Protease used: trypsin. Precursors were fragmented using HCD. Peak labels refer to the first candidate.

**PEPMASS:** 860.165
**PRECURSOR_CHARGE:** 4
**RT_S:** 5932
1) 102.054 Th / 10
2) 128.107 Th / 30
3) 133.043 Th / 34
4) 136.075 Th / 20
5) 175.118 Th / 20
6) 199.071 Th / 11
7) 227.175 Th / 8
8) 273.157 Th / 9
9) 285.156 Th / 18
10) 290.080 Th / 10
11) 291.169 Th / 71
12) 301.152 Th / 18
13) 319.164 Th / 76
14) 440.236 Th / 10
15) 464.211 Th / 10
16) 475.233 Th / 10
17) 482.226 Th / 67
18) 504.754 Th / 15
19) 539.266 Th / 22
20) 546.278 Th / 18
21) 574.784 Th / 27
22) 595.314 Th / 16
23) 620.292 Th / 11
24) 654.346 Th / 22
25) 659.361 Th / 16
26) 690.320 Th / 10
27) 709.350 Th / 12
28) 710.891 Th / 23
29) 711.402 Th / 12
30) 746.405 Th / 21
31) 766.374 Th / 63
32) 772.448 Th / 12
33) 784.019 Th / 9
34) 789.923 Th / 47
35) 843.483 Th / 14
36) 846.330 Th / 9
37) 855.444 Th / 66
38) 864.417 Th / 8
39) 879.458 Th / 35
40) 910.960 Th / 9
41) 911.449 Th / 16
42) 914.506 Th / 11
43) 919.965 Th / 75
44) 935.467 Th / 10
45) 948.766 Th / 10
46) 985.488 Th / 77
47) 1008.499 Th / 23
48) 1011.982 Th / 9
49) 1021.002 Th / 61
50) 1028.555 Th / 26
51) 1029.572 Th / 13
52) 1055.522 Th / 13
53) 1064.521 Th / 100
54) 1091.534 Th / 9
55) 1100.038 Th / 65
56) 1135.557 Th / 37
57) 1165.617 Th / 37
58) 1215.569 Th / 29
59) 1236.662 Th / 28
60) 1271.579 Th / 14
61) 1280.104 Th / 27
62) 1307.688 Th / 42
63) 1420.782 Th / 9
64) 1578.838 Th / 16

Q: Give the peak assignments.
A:
- 175.118: y1 +R
- 475.233: y3 +YH
- 546.278: y4 +A
- 659.361: y5 +L
- 772.448: y6 +L
- 843.483: y7 +A
- 914.506: y8 +A
- 1028.555: y9 +N
- 1165.617: y10 +H
- 1236.662: y11 +A
- 1307.688: y12 +A
- 654.346: y12(2+)
- 1420.782: y13 +I
- 710.891: y13(2+)
- 746.405: y14(2+) +A
- 1578.838: y15 +S
- 789.923: y15(2+)
- 855.444: y16(2+) +M
- 919.965: y17(2+) +E
- 985.488: y18(2+) +M
- 1021.002: y19(2+) +A
- 1064.521: y20(2+) +S
- 1100.038: y21(2+) +A
- 1135.557: y22(2+) +A
- 1215.569: y23(2+) +C[Carbamidomethyl]
- 1280.104: y24(2+) +E
- 319.164: b2 +[Acetyl]-LY
- 482.226: b3 +Y
- 595.314: b4 +L
- 709.350: b5 +N
- 766.374: b6 +G
- 879.458: b7 +I
- 1008.499: b8 +E
- 910.960: y17-H2O(2+)
- 911.449: y17-NH3(2+)
- 1055.522: y20-H2O(2+)
- 1091.534: y21-NH3(2+)
- 1271.579: y24-NH3(2+)
- 301.152: b2-H2O
- 464.211: b3-H2O
- 128.107: a1
- 291.169: a2
- 227.175: internal LL
- 285.156: internal LNG
- 290.080: internal EC[Carbamidomethyl]
- 102.054: imm. E
- 133.043: imm. C(cam)
- 136.075: imm. Y

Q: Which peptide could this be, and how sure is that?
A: [Acetyl]-LYYLNGIEC[Carbamidomethyl]AASAMEMSAIAAHNAALLAYHR [very strong, 99%]